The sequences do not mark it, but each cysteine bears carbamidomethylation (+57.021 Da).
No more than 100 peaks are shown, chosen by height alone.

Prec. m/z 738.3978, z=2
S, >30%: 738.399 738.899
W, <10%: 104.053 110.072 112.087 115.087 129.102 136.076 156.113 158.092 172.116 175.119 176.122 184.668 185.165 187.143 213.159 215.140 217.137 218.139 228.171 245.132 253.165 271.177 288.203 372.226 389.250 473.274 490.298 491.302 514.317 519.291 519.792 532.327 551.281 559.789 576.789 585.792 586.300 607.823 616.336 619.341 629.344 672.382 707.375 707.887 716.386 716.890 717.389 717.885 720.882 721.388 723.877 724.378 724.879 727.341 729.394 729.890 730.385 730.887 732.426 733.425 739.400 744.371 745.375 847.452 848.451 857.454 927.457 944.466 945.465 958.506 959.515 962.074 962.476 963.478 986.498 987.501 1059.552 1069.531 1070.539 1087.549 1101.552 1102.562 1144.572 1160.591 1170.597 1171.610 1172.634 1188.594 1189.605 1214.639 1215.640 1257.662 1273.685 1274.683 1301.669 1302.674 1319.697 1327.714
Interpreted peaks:
* 175.119 = y1 +R
* 288.203 = y2 +L
* 389.250 = y3 +T
* 490.298 = y4 +T
* 619.341 = y5 +E
* 732.426 = y6 +I
* 847.452 = y7 +D
* 962.476 = y8 +D
* 559.789 = y9^2 +R
* 616.336 = y10^2 +L
* 245.132 = b2 +MI
* 514.317 = b4 +LR
* 629.344 = b5 +D
* 744.371 = b6 +D
* 857.454 = b7 +I
* 986.498 = b8 +E
* 1087.549 = b9 +T
* 1188.594 = b10 +T
* 1301.669 = b11 +L
* 158.092 = y1-NH3
* 271.177 = y2-NH3
* 372.226 = y3-NH3
* 473.274 = y4-NH3
* 944.466 = y8-H2O
* 1101.552 = y9-NH3
* 551.281 = y9-NH3^2
* 1214.639 = y10-NH3
* 607.823 = y10-NH3^2
* 1327.714 = y11-NH3
* 727.341 = b6-NH3
* 1069.531 = b9-H2O
* 585.792 = b10-H2O^2
* 217.137 = a2
* 958.506 = a8
* 1059.552 = a9
* 1160.591 = a10
* 1273.685 = a11
* 729.394 = precursor-H2O^2
* 729.890 = precursor-NH3^2
* 738.399 = precursor^2
* 187.143 = int(TL-CO)
* 215.140 = int(TL)
* 104.053 = immonium M
* 112.087 = immonium R-NH3
* 176.122 = y1+i
* 218.139 = a2+i
* 491.302 = y4+i
* 730.385 = precursor-NH3^2+i
* 730.887 = precursor-NH3^2+2i
* 733.425 = y6+i
* 738.899 = precursor^2+i
* 739.400 = precursor^2+2i
* 745.375 = b6+i
* 848.451 = y7+i
* 945.465 = y8-H2O+i
* 959.515 = a8+i
* 963.478 = y8+i
* 987.501 = b8+i
* 1070.539 = b9-H2O+i
* 1102.562 = y9-NH3+i
* 1189.605 = b10+i
* 1215.640 = y10-NH3+i
* 1274.683 = a11+i
* 1302.674 = b11+i
Rank 1: MILRDDIETTLR - almost certain
PTMs: none
Monoisotopic mass: 1474.7814 Da
Share of listed intensity explained: 90%
Bonds covered: 10 of 11
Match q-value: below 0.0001
Protein: DUF1704 domain-containing protein (FRAAL5442, Q0REN3)
Protein's organism: Frankia alni
Order not fixed by the main ion series: M1-I2

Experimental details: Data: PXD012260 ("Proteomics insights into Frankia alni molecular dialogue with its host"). The sample derives from Frankia alni ACN14a. Recorded for this sample: strain: ACN14a. The sample was digested using trypsin. What were the spectra measured on? Q Exactive.